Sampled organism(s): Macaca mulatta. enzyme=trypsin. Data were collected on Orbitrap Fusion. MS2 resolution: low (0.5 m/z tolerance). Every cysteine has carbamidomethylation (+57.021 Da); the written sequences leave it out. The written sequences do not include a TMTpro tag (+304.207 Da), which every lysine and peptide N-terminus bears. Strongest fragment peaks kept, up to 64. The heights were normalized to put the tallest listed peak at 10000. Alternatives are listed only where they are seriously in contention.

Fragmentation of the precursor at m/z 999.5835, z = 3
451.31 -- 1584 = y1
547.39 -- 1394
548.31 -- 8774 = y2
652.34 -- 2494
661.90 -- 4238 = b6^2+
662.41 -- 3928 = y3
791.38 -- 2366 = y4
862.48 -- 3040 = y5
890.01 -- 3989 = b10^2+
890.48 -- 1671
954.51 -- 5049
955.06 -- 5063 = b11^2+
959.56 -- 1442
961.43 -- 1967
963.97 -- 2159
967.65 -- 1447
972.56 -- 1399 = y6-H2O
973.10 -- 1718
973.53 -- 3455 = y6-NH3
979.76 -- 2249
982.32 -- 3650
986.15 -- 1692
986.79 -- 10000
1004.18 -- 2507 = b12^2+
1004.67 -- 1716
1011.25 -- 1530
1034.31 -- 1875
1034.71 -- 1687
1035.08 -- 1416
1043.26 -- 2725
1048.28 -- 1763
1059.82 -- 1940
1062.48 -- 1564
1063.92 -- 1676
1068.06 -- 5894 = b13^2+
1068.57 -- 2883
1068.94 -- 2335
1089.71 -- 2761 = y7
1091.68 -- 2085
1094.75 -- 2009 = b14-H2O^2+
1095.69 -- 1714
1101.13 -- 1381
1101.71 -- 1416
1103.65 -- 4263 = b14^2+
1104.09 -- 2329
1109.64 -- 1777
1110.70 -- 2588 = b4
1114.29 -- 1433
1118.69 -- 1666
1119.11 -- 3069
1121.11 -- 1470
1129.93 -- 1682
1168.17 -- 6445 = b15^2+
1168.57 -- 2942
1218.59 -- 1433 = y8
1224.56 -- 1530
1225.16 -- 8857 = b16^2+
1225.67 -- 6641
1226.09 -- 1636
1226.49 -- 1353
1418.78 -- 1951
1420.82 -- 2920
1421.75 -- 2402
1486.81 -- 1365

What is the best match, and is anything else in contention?
LIFKPDLTLEEVQAENPK, 0.99

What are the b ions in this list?
b4, b6, b10, b11, b12, b13, b14, b15 and b16.

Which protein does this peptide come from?
Beta-1,4-galactosyltransferase (B4GALT4, A0A5F7Z9Y7), residues 90 to 107 (not unique: other genes encoding it, 1).

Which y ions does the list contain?
y1, y2, y3, y4, y5, y7 and y8.